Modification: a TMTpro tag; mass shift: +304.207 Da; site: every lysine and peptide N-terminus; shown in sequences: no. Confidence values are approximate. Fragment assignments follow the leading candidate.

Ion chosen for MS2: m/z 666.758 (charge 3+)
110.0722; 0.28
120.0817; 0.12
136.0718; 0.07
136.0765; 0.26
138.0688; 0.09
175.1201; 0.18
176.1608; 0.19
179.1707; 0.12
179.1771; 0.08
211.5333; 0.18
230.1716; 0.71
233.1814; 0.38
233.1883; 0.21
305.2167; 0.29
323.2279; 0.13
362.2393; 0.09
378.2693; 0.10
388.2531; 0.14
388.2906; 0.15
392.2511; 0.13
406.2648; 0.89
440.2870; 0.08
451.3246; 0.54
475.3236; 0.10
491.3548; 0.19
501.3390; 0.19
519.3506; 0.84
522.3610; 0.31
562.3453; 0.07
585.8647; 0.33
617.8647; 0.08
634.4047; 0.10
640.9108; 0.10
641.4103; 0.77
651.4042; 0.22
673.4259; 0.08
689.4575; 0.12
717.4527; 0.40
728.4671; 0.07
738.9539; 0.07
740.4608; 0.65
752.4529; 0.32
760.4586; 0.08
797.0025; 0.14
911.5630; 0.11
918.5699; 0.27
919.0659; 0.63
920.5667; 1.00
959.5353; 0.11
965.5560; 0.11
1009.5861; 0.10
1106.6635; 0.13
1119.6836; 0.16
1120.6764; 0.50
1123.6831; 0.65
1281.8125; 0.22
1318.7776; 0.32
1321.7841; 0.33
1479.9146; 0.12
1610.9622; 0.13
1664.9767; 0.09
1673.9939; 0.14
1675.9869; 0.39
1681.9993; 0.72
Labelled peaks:
mz,ion
451.3246,y1 +K
522.3610,y2 +A
651.4042,y3 +E
752.4529,y4 +T
1281.8125,y6 +PK
641.4103,y6++
1479.9146,y8 +PT
740.4608,y8++
797.0025,y9++ +L
406.2648,b1 +T
519.3506,b2 +L
717.4527,b4 +PT
738.9539,b8++
501.3390,b2-H2O
378.2693,a1
491.3548,a2
689.4575,a4
728.4671,int. PTPK
760.4586,int. PKTE
305.2167,tag ion
Peptide: TLPTPKTEAK
Conf.: 99%
Close rivals: none
PTMs: only the fixed ones; Elemental formula: C72[13C]21H159N15[15N]6O25; Calculated monoisotopic mass: 1997.2343 Da; Explained intensity: 39%; Bond coverage: 7 of 9; Source protein: Neurofilament heavy polypeptide (Nefh, P19246); Residues: 908-917; Observed mass: 1997.252 Da

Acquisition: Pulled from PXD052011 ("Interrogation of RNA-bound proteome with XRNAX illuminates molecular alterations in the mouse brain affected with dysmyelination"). Material from Mus musculus was analysed. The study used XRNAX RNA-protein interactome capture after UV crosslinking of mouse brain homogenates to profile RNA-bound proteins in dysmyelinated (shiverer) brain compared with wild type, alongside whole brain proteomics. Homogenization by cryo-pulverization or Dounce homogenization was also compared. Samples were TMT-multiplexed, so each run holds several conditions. Conditions of this sample: material: whole brain. Proteolysis: trypsin. Mass spectrometer Q Exactive HF-X, fragmentation HCD.